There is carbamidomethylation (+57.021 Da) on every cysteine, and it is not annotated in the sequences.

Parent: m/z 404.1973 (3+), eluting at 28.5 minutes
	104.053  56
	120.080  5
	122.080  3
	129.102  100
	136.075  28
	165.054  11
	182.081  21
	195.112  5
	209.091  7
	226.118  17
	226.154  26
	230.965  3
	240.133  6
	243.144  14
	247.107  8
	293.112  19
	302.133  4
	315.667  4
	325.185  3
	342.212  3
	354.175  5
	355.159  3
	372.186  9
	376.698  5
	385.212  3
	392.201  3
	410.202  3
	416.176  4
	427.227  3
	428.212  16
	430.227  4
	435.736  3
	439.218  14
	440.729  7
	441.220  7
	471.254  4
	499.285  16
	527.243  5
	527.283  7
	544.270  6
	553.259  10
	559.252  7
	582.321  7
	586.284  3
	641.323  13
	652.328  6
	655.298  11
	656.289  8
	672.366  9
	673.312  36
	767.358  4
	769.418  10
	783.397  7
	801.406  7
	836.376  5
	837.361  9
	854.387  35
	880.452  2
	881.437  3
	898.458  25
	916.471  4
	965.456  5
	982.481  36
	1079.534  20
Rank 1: MPKSDVNKEY, 0.99
Chemical formula: C52H83N13O18S; Theoretical neutral mass: 1209.5700 Da; Error: +0.1 ppm; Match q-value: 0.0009; Protein match: Pre-mRNA-splicing factor RBM22 (RBM22, Q9NW64); Position in protein: 107-116; Neutral mass: 1209.570 Da; Residues whose order the peaks leave open: K8-E9
Fragment matches: 104.05 [immonium M] | 136.08 [immonium Y] | 182.08 [y1] | 293.11 [y2-18] | 302.13 [internal SDV] | 342.21 [internal VNK] | 354.18 [internal NKE-18] | 372.19 [internal NKE] | 416.18 [internal SDVN] | 428.21 [internal PKSD] | 430.23 [internal KSDV] | 439.22 [y3] | 471.25 [internal VNKE] | 527.28 [internal PKSDV] | 553.26 [y4] | 559.25 [b5] | 641.32 [internal PKSDVN] | 652.33 [y5] | 767.36 [y6] | 836.38 [y7-18] | 837.36 [y7-17] | 854.39 [y7] | 965.46 [y8-17] | 982.48 [y8] | 1079.53 [y9]

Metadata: Recorded for this sample: organism: Homo sapiens infected with Mycobacterium bovis BCG; strain: THP-1; material: macrophage-like cells (PMA-differentiated); treatment: infection with BCG-GFP; extract: HLA class I-bound peptides (W6/32 immunoprecipitation); fraction: pooled odd HPLC fractions. The peptides were not produced by a protease digestion step. Which instrument? Orbitrap Fusion Lumos.